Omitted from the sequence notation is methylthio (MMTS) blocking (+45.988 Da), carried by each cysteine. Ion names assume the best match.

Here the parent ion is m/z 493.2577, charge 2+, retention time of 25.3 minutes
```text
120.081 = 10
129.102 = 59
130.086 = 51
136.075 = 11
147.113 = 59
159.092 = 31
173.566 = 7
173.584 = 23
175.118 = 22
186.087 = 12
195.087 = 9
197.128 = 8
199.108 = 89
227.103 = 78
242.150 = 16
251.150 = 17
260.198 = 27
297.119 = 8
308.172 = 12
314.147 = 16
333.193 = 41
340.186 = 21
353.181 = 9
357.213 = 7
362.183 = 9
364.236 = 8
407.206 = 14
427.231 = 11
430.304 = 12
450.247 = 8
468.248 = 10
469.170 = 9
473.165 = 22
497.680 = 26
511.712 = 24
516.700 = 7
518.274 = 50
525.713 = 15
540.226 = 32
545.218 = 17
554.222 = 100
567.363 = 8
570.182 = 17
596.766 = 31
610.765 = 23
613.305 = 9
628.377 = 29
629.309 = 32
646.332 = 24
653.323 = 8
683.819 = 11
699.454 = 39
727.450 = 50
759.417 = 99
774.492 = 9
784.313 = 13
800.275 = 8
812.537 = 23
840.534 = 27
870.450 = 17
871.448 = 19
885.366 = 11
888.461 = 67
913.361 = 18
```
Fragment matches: 147.113 is y_1 +K; 333.193 is y_2 +W; 518.274 is y_4 +GQ; 646.332 is y_5 +Q; 759.417 is y_6 +L; 888.461 is y_7 +E; 227.103 is b_2 +PE; 340.186 is b_3 +L; 468.248 is b_4 +Q; 653.323 is b_6 +GQ; 129.102 is y_1-H2O; 130.086 is y_1-NH3; 629.309 is y_5-NH3; 870.450 is y_7-H2O; 199.108 is a_2; 186.087 is QG internal; 242.150 is LQ internal; 314.147 is QGQ internal; 427.231 is LQGQ internal; 159.092 is W immonium; 871.448 is y_7-H2O iso1
Possible peptides:
1. PELQGQWK (0.99)
Mods: none; Molecular formula: C45H68N12O13; Calculated mass: 984.5029 Da; Precursor error: -2.1 ppm; Explained intensity: 50%; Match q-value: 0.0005; Observed mass: 984.501 Da; Termini: one end was not made by the enzyme; Order taken from the database: G5-Q6

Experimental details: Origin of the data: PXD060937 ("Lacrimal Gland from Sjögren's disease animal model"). The sample derives from Mus musculus. Sample details: material: lacrimal gland; strain: BALB/c; health: healthy control; time: 38 weeks of age; extract: urea lysate, S-Trap tryptic digest. Proteins were proteolysed with trypsin. Note that the data were acquired on Orbitrap Fusion ETD with HCD fragmentation.